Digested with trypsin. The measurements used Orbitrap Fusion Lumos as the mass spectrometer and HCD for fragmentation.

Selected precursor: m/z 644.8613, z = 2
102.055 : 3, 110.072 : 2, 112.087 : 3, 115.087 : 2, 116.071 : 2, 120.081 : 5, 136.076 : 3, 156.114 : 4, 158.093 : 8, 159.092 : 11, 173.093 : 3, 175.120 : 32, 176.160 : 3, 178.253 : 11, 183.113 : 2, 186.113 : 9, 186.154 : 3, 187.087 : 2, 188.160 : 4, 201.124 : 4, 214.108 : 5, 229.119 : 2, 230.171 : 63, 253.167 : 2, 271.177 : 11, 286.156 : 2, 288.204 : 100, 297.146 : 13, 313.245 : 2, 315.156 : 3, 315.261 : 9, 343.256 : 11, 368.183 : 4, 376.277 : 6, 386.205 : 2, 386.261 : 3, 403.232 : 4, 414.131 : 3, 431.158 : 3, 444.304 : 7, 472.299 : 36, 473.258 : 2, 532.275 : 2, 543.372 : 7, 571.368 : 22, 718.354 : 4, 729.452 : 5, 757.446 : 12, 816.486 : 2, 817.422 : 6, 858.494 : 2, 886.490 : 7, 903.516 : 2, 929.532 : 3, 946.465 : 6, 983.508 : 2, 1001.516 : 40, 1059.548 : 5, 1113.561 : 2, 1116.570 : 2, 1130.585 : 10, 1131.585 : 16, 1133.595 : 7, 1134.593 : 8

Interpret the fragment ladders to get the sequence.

The precursor at m/z 644.8613 with charge 2+ has a neutral mass of 1287.708 Da.

y series, C-terminal residue first, counted from water plus a proton (19.018):
y1 175.120: +156.102 = R
y2 288.204: +113.084 = L/I
y3 403.232: +115.028 = D
y4 532.275: +129.043 = E
y5 718.354: +186.079 = W
y6 817.422: +99.068 = V
y7 946.465: +129.043 = E
Last y -> MH+ (whole peptide): 342.25 = L/I with the terminal +229.16

Reading the b ions from the N-terminus, with a proton (1.007) as the start:
b1 343.256: +342.249 = L/I with the terminal +229.16
b2 472.299: +129.043 = E
b3 571.368: +99.069 = V
b4 757.446: +186.078 = W
b5 886.490: +129.044 = E
b6 1001.516: +115.026 = D
Last b -> MH+ - H2O (whole peptide): 269.19 = tentatively L/I + R, order unknown

The matched sequence, (tmt)-LEVWEDLR, has a theoretical mass of 1287.703 Da. The masses do not tell L from I, so that choice is not read from the ladders.

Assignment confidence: near certain
Peaks accounted for: [(288.204, "y2"), (230.171, "intact tag"), (1001.516, "b6"), (472.299, "b2"), (175.120, "y1"), (571.368, "b3"), (757.446, "b4"), (271.177, "y2-17"), (159.092, "W immonium"), (343.256, "b1"), (315.261, "a1"), (158.093, "y1-17"), (886.490, "b5"), (543.372, "a3"), (444.304, "a2"), (817.422, "y6"), (946.465, "y7"), (729.452, "a4"), (201.124, "internal-EV-28"), (403.232, "y3"), (718.354, "y5"), (431.158, "internal-WED"), (102.055, "E immonium"), (112.087, "R-17 immonium"), (532.275, "y4"), (858.494, "a5"), (229.119, "internal-EV"), (286.156, "internal-VW"), (386.205, "y3-17"), (983.508, "b6-18")]